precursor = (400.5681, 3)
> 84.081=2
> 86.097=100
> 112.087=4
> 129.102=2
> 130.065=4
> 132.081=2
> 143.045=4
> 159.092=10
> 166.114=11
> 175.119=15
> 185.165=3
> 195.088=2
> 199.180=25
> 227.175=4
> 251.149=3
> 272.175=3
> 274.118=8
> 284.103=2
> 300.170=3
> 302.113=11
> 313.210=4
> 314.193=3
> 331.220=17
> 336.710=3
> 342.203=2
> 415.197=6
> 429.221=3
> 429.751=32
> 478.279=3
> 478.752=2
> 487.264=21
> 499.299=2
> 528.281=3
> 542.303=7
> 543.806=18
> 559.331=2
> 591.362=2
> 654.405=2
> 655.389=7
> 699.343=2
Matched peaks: y(1) +R = 175.119, y(2) +R = 331.220, y(2)++ = 166.114, y(4) +LD = 559.331, y(5)++ +L = 336.710, y(6)++ +W = 429.751, y(7)++ +D = 487.264, y(8)++ +L = 543.806, b(2) +LL = 227.175, b(3) +D = 342.203, b(4) +W = 528.281, y(2)-H2O = 313.210, y(2)-NH3 = 314.193, y(3)-NH3 = 429.221, y(4)-NH3 = 542.303, y(5)-H2O = 654.405, y(5)-NH3 = 655.389, y(7)-NH3++ = 478.752, a(2) = 199.180, internal WL-CO = 272.175, internal DW-CO = 274.118, internal WL = 300.170, internal DW = 302.113, internal LDW = 415.197, immonium L/I = 86.097, immonium R-NH3 = 112.087, immonium W = 159.092
Candidates, best first:
  LLDWLLDRR (confidence 99%)
Modifications: none; Formula: C55H90N16O14; Precursor mass error: +0.2 ppm; Intensity explained: 91%; Protein's organism: Dicentrarchus labrax

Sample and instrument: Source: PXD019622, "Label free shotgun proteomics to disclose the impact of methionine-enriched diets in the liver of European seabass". Sample from Dicentrarchus labrax. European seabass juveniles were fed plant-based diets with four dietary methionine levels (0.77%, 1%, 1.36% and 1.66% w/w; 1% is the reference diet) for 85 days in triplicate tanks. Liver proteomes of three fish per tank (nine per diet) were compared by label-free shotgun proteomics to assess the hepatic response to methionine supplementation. Sample details: material: liver; time: 85 days of feeding. Proteolysis was carried out with trypsin. Note that the instrument was Q Exactive.